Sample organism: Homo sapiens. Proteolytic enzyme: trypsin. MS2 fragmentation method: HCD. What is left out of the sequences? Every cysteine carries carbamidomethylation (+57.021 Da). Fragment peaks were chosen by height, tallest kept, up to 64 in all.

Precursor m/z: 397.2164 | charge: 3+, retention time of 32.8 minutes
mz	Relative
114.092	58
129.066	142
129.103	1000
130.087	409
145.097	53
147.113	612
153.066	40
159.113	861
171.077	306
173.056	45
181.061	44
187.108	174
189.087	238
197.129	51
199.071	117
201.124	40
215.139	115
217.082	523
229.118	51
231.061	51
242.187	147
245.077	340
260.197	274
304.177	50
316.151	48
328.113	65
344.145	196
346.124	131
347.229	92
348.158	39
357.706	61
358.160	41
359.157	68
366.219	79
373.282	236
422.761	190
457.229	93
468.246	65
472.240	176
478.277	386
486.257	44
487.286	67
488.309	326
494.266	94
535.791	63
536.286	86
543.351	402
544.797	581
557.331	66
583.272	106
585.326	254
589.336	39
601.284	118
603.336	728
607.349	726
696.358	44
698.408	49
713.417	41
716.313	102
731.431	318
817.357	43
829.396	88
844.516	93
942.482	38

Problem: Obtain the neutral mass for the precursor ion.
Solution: It is 1188.627 Da, since (m/z − 1.00728) × 3 gives that value.

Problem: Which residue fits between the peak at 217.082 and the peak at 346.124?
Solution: The residue mass of glutamate (E) is 129.043, which matches the gap of 129.042.

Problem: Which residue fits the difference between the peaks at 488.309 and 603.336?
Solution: A residue mass of 115.027, that of asparagine (N) with deamidation, matches the observed gap of 115.027.

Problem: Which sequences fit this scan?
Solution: TDELKN(+0.98)DLLK (very strong)

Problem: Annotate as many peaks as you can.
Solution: y1-H2O+ 129.103, y1-NH3+ 130.087, y1+ 147.113, a2+ 189.087, b2-H2O+ 199.071, internal-DL-CO 201.124, b2+ 217.082, internal-DL 229.118, internal-N(+0.98)D 231.061, y2-H2O+ 242.187, internal-DE 245.077, y2+ 260.197, b3-H2O+ 328.113, internal-N(+0.98)DL 344.145, b3+ 346.124, y6-NH3++ 357.706, internal-DEL 358.160, internal-KN(+0.98)D 359.157, y6++ 366.219, y3+ 373.282, y7++ 422.761, internal-N(+0.98)DLL 457.229, internal-LKN(+0.98)D 472.240, y8-H2O++ 478.277, internal-DELK 486.257, y8++ 487.286, y4+ 488.309, y9-H2O++ 535.791, y9-NH3++ 536.286, y9++ 544.797, y5-H2O+ 585.326, y5+ 603.336, y6-H2O+ 713.417, y6+ 731.431, b7+ 817.357, y7+ 844.516